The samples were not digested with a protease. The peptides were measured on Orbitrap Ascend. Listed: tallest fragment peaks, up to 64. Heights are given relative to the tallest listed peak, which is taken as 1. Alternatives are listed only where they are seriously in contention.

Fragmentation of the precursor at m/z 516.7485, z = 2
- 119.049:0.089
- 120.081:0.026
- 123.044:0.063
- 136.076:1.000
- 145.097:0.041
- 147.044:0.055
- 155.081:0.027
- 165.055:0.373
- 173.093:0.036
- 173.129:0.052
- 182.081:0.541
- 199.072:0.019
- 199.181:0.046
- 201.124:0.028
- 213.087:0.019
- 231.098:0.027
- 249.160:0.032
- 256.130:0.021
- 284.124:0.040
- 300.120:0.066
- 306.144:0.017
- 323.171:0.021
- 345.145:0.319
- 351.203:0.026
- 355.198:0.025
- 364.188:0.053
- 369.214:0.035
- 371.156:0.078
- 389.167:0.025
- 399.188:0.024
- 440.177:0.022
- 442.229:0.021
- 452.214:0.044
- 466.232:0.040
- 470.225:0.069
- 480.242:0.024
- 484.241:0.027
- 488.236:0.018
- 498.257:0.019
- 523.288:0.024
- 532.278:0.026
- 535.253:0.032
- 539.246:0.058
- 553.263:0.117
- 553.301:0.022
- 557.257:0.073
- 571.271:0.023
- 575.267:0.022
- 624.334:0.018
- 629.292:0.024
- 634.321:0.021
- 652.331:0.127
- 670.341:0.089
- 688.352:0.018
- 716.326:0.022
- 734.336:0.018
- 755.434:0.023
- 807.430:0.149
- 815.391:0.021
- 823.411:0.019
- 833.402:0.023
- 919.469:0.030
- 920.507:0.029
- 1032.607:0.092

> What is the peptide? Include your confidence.
ATESVSLYY, very strong

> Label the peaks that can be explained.
immonium Y (136.076) | a2 (145.097) | b2-H2O (155.081) | b2 (173.093) | int. SL-CO (173.129) | y1 (182.081) | int. SL (201.124) | int. TE-H2O (213.087) | int. TE (231.098) | b3-H2O (284.124) | y2 (345.145) | int. SLY (364.188) | b4-H2O (371.156) | b4 (389.167) | b5-H2O (470.225) | b5 (488.236) | b6-H2O (557.257) | b6 (575.267) | b7-H2O (670.341) | b7 (688.352) | b8-H2O (833.402)

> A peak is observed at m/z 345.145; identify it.
m/z 345.145: y2, the last 2 residues (YY), charge 1+.